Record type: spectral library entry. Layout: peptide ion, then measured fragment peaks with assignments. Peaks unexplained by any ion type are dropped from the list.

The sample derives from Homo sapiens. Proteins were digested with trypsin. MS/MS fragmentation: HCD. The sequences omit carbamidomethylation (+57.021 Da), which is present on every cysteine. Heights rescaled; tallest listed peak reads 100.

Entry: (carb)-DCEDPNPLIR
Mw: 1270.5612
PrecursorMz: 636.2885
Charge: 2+
mass: [131.045,133.043,159.040,175.119,184.108,211.144,212.103,245.077,262.086,288.203,290.080,309.156,319.071,355.222,387.098,401.287,405.107,422.240,481.314,498.340,548.271,595.354,612.384,692.408,709.435,807.440,824.461,935.498,953.505,984.375]
RelativeIntensity: [2,11,3,14,1,1,7,4,3,5,8,1,6,3,3,2,10,4,4,21,1,3,3,4,100,1,16,2,10,2]
ann: ["a1","imm C(cam)","b1","y1","internal PN-CO","internal PL","internal PN","internal ED","internal CE-CO","y2","internal CE","internal PNP","b2","y6^2","internal CED-H2O","y3","internal CED","internal PNPL","y4-NH3","y4","y9-H2O^2","y5-NH3","y5","y6-NH3","y6","y7-NH3","y7","y8-H2O","y8","b8"]
Reliability: secure, 99%